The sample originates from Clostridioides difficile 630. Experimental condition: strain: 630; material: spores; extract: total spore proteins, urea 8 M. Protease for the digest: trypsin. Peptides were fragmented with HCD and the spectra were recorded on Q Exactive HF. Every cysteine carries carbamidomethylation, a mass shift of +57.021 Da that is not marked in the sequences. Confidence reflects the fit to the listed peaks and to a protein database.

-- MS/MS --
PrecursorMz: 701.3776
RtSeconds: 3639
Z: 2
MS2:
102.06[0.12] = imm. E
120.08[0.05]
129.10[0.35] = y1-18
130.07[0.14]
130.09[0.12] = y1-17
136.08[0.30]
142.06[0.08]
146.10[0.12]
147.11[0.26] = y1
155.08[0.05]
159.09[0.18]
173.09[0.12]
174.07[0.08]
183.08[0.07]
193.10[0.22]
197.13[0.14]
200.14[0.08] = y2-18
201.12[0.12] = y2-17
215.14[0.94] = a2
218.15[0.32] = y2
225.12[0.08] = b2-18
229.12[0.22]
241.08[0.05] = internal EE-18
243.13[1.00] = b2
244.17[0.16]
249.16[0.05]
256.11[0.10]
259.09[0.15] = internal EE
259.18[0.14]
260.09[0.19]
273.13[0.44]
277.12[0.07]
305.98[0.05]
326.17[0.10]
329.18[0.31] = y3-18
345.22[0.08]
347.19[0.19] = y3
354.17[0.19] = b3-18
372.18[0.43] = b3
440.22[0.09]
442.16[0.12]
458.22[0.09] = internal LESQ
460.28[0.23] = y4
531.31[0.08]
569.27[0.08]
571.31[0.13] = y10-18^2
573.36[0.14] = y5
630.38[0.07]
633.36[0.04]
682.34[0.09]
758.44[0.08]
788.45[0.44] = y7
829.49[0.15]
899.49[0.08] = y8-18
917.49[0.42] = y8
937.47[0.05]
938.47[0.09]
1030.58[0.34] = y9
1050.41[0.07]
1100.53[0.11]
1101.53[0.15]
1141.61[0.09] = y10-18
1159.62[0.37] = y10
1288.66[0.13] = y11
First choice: IEELESQLIEAK
Est. probability: 99%
Other contenders: none in contention
Molecular formula: C61H104N14O23
Explained intensity: 62%
Bond coverage: 10 of 11
Neutral mass: 1400.741 Da
Order not shown by the fragments: S6-Q7